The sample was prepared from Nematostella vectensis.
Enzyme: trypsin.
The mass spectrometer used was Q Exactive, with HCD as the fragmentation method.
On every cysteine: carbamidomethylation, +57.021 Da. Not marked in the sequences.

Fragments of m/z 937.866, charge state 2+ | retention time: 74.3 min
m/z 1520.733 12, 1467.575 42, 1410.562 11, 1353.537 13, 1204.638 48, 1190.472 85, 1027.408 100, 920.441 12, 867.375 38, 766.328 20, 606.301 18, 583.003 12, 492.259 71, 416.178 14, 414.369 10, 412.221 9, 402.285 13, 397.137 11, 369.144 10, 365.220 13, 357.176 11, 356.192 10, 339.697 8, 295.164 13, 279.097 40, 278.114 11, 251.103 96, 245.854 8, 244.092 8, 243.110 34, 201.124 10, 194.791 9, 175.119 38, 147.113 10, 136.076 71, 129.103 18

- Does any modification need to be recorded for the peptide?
  No modifications to list.

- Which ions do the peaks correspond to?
  175.119  y1 +R
492.259  y4 +PGY
606.301  y5 +N
766.328  y6 +C
867.375  y7 +T
1027.408  y8 +C
1190.472  y9 +Y
1353.537  y10 +Y
1410.562  y11 +G
1467.575  y12 +G
279.097  b2 +DY
251.103  a2
244.092  internal EGG
278.114  internal GGY
136.076  immonium Y

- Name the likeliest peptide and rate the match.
  1) DYEGGYYCTCNPGYR: 99%

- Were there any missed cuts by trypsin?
  No, none.

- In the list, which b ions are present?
  b2.

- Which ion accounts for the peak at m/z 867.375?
  The signal at m/z 867.375 is annotated y7: the last 7 residues (TCNPGYR), charge 1+.